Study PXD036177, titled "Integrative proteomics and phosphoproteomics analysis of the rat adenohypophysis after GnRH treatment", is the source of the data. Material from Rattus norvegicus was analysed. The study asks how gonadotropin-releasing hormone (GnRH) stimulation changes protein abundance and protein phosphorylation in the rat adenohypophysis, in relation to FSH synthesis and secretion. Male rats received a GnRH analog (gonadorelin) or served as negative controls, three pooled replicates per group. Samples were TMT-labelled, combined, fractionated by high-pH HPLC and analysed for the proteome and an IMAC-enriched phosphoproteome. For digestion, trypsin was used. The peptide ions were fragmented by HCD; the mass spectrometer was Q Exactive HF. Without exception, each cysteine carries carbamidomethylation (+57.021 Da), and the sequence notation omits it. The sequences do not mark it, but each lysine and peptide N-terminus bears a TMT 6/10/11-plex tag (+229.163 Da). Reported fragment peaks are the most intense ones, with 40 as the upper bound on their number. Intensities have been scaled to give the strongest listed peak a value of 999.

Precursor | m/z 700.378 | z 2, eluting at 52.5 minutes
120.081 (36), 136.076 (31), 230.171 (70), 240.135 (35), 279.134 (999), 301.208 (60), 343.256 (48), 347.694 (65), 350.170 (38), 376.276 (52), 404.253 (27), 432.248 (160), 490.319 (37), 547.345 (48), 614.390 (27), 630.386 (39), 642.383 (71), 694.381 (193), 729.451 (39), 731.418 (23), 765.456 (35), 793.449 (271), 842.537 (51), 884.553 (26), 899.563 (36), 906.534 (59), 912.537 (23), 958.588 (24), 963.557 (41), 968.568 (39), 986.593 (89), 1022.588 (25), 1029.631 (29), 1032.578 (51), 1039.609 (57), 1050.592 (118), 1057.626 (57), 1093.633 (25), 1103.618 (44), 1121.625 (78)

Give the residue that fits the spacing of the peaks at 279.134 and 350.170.
The difference is 71.036, which corresponds to alanine (A), residue mass 71.037.

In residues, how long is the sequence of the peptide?
Number of residues: 11.

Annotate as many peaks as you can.
279.134: y2, 350.170: y3, 343.256: b1, 490.319: b2, 547.345: b3, 694.381: b4, 793.449: b5, 906.534: b6, 963.557: b7, 1050.592: b8, 1121.625: b9, 630.386: b4-64, 729.451: b5-64, 842.537: b6-64, 899.563: b7-64, 986.593: b8-64, 1032.578: b8-18, 1057.626: b9-64, 1103.618: b9-18, 765.456: a5, 1022.588: a8, 1093.633: a9, 120.081: imm(F), 136.076: imm(Y), 230.171: intact tag

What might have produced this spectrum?
LFGM[Oxidation]VLGSAPY - very strong, 99%

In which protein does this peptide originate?
MICOS complex subunit Mic60 (Immt, Q3KR86), residues 85 to 95.

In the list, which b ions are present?
b1, b2, b3, b4, b5, b6, b7, b8 and b9.

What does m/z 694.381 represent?
m/z 694.381 represents b4, namely the first 4 residues (LFGM), charge 1+.

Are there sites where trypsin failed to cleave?
None were missed.